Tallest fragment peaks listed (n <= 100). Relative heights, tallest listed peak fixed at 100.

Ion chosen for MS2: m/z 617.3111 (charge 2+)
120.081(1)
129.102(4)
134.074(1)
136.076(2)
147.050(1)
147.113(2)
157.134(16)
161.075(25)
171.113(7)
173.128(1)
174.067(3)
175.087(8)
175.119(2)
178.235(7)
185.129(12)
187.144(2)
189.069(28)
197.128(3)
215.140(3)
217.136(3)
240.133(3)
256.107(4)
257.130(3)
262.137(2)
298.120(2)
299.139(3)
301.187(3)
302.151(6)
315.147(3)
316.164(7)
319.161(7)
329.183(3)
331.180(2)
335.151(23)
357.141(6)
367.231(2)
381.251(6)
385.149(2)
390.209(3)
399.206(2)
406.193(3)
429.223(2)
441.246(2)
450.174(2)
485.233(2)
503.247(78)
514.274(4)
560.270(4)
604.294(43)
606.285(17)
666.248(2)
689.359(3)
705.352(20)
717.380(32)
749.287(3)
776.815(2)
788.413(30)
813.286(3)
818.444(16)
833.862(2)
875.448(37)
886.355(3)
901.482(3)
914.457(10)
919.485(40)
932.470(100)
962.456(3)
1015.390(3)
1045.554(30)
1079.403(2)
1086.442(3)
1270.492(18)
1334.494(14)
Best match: GMLGSALTPSGDK
Match probability: 0.99
Precursor error: +0.5 ppm | Cleavages seen: 11 of 12 | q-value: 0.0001 | Source protein: Brain tumor protein isoform X1 (LOC113500167, A0A7E5W849) | Residues: 203-215 | Protein's organism: Trichoplusia ni
Peaks accounted for: {"y1": 147.113, "y2": 262.137, "y3": 319.161, "y4": 406.193, "y5": 503.247, "y6": 604.294, "y7": 717.380, "y8": 788.413, "y9": 875.448, "y10": 932.470, "y11": 1045.554, "b2": 189.069, "b3": 302.151, "y1-H2O": 129.102, "y5-H2O": 485.233, "y9-H2O++": 429.223, "y10-H2O": 914.457, "y11-H2O++": 514.274, "a2": 161.075, "int. AL-CO": 157.134, "int. LG": 171.113, "int. AL": 185.129, "int. LT-CO": 187.144, "int. LT-H2O": 197.128, "int. LT": 215.140, "int. LGSA": 329.183, "int. PSGD": 357.141}

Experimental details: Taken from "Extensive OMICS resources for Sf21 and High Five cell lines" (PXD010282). The study's record names Spodoptera frugiperda and Trichoplusia ni. Experimental condition: strain: High Five; material: cells; extract: tryptic peptides, high pH reversed-phase prefractionated; method: MaxQuant Andromeda peak list, HCD FTMS. Proteolysis: trypsin. The peak lists were processed by MaxQuant, which moves fragments of known charge to their 1+ m/z.